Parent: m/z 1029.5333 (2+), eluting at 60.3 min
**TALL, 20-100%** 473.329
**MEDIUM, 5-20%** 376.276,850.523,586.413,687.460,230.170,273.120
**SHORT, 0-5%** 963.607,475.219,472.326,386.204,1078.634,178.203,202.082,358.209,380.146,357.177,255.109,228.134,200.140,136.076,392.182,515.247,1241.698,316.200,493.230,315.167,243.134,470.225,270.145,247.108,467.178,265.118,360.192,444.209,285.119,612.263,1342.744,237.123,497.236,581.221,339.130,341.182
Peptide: ASNLENSTYDLYTIPK(tmt)
Match probability: 99%
Mods: a TMT 6/10/11-plex tag on K16
Formula: C89[13C]4H145N20[15N]O31
Error: +0.0 ppm
Intensity explained: 91%
Bond coverage: 12 of 15
Species: Mus musculus
Precursor neutral mass: 2057.052 Da
Residues whose order the peaks leave open: A1-N3, N6-S7
Matched peaks:
473.33	y2
376.28	y1
850.52	y5
586.41	y3
687.46	y4
230.17	whole tag
273.12	b3
963.61	y6
386.20	b4
1078.63	y7
202.08	internal SN
358.21	a4
380.15	internal TYD
357.18	internal NLE
255.11	b3-H2O
228.13	internal NL
200.14	internal NL-CO
136.08	imm. Y
392.18	internal YDL
515.25	b5
1241.70	y8
493.23	internal TYDL
315.17	internal SNL
243.13	internal LE
247.11	internal TY-H2O
467.18	internal STYD
265.12	internal TY
444.21	internal SNLE
612.26	b6-NH3
1342.74	y9
237.12	internal TY-CO
497.24	b5-H2O

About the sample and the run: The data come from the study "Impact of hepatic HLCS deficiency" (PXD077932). Sample origin: Mus musculus. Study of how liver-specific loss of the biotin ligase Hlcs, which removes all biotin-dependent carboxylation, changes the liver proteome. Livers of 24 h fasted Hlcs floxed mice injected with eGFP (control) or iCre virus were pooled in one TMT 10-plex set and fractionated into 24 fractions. Recorded for this sample: run type: fraction series; material: liver; genotype: Hlcs floxed; time: 24 h fasted; tmt mix: eGFP-injected control and iCre-injected Hlcs liver knockout; fraction: 16. Proteins were proteolysed with trypsin. Instrument: Orbitrap Fusion Lumos (fragmentation by HCD).